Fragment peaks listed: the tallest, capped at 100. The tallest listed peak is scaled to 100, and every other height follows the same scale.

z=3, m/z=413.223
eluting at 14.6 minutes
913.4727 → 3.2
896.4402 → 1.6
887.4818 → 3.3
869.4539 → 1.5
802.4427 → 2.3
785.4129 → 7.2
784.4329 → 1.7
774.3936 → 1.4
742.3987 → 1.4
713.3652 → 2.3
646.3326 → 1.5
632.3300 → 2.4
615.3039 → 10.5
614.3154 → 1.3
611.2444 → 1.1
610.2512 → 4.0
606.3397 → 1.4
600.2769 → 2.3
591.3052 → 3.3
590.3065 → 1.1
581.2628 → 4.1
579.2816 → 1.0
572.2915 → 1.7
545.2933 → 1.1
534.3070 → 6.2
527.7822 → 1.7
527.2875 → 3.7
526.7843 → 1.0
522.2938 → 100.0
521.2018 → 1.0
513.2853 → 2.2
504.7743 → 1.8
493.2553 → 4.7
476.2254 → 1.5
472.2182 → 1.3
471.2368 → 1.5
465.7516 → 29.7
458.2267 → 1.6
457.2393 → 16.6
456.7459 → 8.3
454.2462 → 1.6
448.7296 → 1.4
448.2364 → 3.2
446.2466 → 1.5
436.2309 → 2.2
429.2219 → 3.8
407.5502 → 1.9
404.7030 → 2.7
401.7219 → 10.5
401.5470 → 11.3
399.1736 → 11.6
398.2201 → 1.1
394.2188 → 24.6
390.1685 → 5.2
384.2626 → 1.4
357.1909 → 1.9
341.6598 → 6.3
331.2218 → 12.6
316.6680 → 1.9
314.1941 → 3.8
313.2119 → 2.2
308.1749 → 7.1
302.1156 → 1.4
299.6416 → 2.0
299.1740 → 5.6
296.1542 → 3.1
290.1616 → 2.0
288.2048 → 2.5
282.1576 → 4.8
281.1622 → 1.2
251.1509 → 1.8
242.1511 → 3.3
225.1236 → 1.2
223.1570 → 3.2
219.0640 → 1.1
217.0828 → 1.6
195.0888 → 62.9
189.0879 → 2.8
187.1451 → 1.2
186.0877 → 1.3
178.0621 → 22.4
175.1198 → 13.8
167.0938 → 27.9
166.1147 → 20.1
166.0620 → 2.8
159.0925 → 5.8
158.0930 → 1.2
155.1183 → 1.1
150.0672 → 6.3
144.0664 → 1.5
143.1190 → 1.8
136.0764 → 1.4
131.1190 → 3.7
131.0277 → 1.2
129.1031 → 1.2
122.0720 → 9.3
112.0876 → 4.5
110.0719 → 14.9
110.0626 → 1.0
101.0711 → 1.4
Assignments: 175.1198 = y1 +R, 331.2218 = y2 +R, 166.1147 = y2 2+, 446.2466 = y3 +D, 632.3300 = y4 +W, 316.6680 = y4 2+, 802.4427 = y6 +GI, 401.7219 = y6 2+, 465.7516 = y7 2+ +Q, 522.2938 = y8 2+ +I, 394.2188 = y9 3+ +H, 195.0888 = b2 +GH, 308.1749 = b3 +I, 436.2309 = b4 +Q, 493.2553 = b5 +G, 606.3397 = b6 +I, 158.0930 = y1-NH3, 313.2119 = y2-H2O, 314.1941 = y2-NH3, 429.2219 = y3-NH3, 614.3154 = y4-H2O, 615.3039 = y4-NH3, 784.4329 = y6-H2O, 785.4129 = y6-NH3, 913.4727 = y7-NH3, 456.7459 = y7-H2O 2+, 457.2393 = y7-NH3 2+, 513.2853 = y8-H2O 2+, 290.1616 = b3-H2O, 476.2254 = b5-NH3, 167.0938 = a2, 407.5502 = parent-NH3 3+, 186.0877 = int. QG, 223.1570 = int. HI-CO, 242.1511 = int. IQ, 251.1509 = int. HI, 299.1740 = int. IQG, 302.1156 = int. WD, 472.2182 = int. GIWD, 101.0711 = imm Q, 110.0719 = imm H, 112.0876 = imm R-NH3, 159.0925 = imm W
Top hit: GHIQGIWDRR [90%]
PTMs: none
Share of listed intensity explained: 72%
Precursor neutral mass: 1236.647 Da

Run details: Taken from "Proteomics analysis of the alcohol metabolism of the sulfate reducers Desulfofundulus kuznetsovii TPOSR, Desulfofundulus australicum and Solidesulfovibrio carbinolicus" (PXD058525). Sample details: material: cells; genotype: wild type; treatment: electron donor: ethanol; dose: 20 mM; medium: sulfate basal medium with cobalt and vitamin B12; time: mid-exponential phase. Cleavage enzyme: trypsin. The instrument in this experiment was Orbitrap Exploris 480; ions were fragmented by HCD.